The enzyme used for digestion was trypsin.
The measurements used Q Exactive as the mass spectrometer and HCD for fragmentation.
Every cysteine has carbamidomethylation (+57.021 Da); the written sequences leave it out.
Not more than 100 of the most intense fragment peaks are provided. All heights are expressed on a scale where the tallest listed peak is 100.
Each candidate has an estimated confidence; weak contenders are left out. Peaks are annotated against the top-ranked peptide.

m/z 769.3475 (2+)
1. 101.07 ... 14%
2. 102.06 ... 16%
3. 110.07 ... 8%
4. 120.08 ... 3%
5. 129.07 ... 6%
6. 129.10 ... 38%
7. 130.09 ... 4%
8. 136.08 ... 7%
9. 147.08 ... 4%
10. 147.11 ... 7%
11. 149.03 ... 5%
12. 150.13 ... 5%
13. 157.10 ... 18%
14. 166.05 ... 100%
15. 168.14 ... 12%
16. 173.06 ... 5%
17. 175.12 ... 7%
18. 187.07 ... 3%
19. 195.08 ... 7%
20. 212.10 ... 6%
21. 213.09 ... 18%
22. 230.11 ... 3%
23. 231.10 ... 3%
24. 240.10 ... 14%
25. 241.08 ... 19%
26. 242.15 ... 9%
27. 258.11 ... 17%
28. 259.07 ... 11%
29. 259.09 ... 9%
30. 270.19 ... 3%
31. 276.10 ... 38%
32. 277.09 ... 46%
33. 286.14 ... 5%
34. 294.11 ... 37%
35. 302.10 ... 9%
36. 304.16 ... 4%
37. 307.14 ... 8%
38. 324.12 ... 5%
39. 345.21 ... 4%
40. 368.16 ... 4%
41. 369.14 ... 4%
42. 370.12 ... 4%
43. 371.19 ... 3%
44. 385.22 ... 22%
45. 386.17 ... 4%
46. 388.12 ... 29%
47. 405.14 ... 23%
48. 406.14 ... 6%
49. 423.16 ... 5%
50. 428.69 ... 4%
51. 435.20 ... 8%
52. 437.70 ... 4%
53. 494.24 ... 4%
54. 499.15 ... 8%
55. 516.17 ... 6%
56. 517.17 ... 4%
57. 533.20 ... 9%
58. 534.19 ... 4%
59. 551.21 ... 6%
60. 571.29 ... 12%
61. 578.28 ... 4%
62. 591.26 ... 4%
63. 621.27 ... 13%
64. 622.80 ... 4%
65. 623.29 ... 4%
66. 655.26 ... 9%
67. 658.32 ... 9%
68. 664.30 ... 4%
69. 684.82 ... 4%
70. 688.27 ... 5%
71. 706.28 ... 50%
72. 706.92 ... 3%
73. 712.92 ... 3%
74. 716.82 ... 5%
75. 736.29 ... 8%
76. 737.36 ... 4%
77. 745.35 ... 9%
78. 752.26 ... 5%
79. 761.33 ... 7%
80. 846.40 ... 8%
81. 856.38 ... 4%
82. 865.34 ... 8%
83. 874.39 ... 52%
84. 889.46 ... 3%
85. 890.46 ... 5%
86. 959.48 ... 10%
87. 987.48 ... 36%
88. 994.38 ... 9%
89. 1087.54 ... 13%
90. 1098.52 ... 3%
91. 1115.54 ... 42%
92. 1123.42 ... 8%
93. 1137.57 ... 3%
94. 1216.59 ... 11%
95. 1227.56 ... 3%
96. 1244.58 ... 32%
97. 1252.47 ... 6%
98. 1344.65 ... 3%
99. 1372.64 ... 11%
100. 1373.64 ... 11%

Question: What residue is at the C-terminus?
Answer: Residue: methionine (M).

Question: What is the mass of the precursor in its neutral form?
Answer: (m/z − 1.00728) × 2 = 1536.680 Da.

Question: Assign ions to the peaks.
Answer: y(1) +M(+15.99) = 166.05; y(2) +Q = 294.11; y(3) +E = 423.16; y(4) +Q = 551.21; y(5) +L = 664.30; b(2) +RL = 270.19; b(3) +D = 385.22; b(5) +GE = 571.29; b(6) +S = 658.32; b(7) +S = 745.35; b(8) +E = 874.39; b(8)^2 = 437.70; b(9) +L = 987.48; b(9)^2 = 494.24; b(10) +Q = 1115.54; b(11) +E = 1244.58; b(11)^2 = 622.80; b(12) +Q = 1372.64; y(2)-64 = 230.11; y(2)-18 = 276.10; y(2)-17 = 277.09; y(3)-18 = 405.14; y(4)-18 = 533.20; y(4)-17 = 534.19; b(8)-18 = 856.38; b(8)-18^2 = 428.69; b(10)-17 = 1098.52; b(11)-17 = 1227.56; a(8) = 846.40; a(9) = 959.48; a(10) = 1087.54; a(11) = 1216.59; a(12) = 1344.65; int(DG) = 173.06; int(GE) = 187.07; int(QE-18) = 240.10; int(LQ) = 242.15; int(QE) = 258.11; int(LDG) = 286.14; int(DGE) = 302.10; int(QEQ-18) = 368.16; int(ELQ) = 371.19; int(QEQ) = 386.17; immonium Q = 101.07; immonium E = 102.06; b(11)^2 iso1 = 623.29; b(12) iso1 = 1373.64

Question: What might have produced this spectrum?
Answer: RLDGESSELQEQM(+15.99)
P(correct): 99%

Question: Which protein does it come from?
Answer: Myosin-14 (MYH14, Q7Z406), residues 1076 to 1088.

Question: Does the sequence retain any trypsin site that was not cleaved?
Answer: Uncut after R1; total 1.

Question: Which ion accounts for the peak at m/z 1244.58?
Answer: For m/z 1244.58, the assignment is b(11): the first 11 residues (RLDGESSELQE), charge 1+.

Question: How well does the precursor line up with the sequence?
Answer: Theory gives m/z 769.3436; the error is then +5.1 ppm.